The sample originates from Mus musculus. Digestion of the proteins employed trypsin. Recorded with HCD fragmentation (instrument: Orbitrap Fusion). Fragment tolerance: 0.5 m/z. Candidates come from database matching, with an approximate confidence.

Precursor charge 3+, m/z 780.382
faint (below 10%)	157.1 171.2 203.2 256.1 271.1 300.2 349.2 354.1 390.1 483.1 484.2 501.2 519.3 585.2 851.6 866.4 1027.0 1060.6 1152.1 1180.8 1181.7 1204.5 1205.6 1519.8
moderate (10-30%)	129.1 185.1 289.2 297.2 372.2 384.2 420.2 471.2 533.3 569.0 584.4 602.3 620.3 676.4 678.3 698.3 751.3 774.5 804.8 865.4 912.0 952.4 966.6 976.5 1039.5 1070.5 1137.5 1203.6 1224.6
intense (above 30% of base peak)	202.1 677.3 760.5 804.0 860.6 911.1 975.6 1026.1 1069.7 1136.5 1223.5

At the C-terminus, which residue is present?
Arginine, written R.

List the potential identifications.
{"SNSTETLSPAKSPSSSTGSIASSR": "secure"}

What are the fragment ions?
804.0,y17++
760.5,y16++
911.1,y19++
1136.5,y12
677.3,y7
1069.7,y22++
975.6,y20++
1223.5,y13
202.1,b2
860.6,y18++ or b18++
1026.1,y21++
569.0,y12++
1137.5,y12 isotope
420.2,y4
620.3,y6
865.4,y9
952.4,y10
676.4,y14++
1224.6,y13 isotope
774.5,precursor-H2O+++
533.3,y5
1039.5,y11
372.2,b4-H2O
1203.6,b12
678.3,y7 isotope
185.1,b2-NH3
289.2,b3
966.6,y20-H2O++
602.3,b12++ or y6-H2O
349.2,y3
157.1,y1-H2O
866.4,y9 isotope
501.2,b5-H2O
851.6,b18-H2O++ or y18-H2O++
1060.6,y22-H2O++
1205.6,y13-H2O
271.1,b3-H2O
1204.5,b12 isotope
390.1,b4
519.3,b5
1519.8,y16

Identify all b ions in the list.
b2, b3, b4, b5 and b12.

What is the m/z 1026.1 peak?
Assignment for m/z 1026.1: y21++, i.e. the last 21 residues (TETLSPAKSPSSSTGSIASSR), charge 2+.